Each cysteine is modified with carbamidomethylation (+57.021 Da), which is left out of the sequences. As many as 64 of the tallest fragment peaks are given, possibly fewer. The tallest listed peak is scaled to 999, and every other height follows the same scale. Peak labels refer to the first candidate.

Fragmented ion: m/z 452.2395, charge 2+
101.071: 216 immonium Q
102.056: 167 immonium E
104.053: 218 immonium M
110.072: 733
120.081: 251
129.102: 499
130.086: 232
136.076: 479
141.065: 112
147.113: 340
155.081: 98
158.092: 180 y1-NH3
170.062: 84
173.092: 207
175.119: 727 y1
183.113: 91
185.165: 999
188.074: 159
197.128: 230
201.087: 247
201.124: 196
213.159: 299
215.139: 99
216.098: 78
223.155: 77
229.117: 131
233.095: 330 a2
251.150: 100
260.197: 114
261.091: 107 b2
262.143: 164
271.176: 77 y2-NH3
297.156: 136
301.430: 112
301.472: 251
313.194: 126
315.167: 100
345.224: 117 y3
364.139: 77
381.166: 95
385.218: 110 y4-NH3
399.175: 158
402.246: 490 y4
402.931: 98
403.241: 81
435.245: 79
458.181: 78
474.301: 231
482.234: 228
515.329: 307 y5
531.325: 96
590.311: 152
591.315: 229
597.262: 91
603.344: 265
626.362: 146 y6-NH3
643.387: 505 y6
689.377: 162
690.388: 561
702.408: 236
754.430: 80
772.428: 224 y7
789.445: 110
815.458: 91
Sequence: MEQLGGLR (confident)
Theoretical neutral mass: 902.4644 Da | Intensity explained: 28% | Cleavages seen: 6 of 7 | Observed mass: 902.464 Da | Residues the ladder does not order: G6-L7

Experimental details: Source species: Sus scrofa domesticus. Proteins were subjected to digestion with trypsin. Acquisition details: instrument Q Exactive HF, fragmentation HCD.